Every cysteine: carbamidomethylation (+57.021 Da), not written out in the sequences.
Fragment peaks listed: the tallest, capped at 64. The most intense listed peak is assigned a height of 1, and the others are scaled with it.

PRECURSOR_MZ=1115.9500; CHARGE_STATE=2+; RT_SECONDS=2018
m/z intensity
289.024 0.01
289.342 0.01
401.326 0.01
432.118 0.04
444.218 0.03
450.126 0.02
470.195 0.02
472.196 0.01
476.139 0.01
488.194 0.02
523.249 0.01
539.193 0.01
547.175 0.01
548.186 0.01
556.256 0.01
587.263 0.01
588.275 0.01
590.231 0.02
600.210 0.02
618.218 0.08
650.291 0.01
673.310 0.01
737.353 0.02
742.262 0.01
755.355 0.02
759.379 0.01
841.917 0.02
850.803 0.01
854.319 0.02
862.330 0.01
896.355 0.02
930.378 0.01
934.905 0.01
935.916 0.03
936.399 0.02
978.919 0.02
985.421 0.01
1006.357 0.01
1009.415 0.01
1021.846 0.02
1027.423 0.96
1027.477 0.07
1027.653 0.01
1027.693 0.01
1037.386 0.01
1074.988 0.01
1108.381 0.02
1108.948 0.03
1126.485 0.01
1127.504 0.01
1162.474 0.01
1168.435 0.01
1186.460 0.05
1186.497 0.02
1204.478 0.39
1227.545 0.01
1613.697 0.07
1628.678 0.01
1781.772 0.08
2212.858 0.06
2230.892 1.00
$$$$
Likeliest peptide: DCSSPAPSSDTVPPGDGCPGDR [90%]
Modifications: only the fixed ones
Elemental formula: C87H135N27O38S2
Precursor mass error: -2.2 ppm
Matched intensity: 79%
From protein: Properdin (LOC116055155, A0A8C9YNH6)
Precursor neutral mass: 2229.885 Da
Order taken from the database: D1-S3, P7-D10, P14-C18, P19-R22
Labelled peaks:
mz,ion
432.12,b4-H2O
444.22,y4
450.13,b4
488.19,internal PSSDT
547.18,b5
587.26,internal PSSDTV
600.21,b6-H2O
618.22,b6
930.38,y9
934.91,y19++
1009.42,y10-H2O
1027.42,y10
1126.49,y11
1186.46,b12-H2O
1204.48,b12
1227.55,y12
1613.70,y16
1781.77,y18
2230.89,precursor

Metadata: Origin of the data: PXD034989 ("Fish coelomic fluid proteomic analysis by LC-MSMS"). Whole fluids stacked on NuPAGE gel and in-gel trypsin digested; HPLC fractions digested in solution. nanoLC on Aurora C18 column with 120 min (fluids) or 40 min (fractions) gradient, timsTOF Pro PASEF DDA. The digesting enzyme was trypsin. The experiment used timsTOF Pro as its mass spectrometer.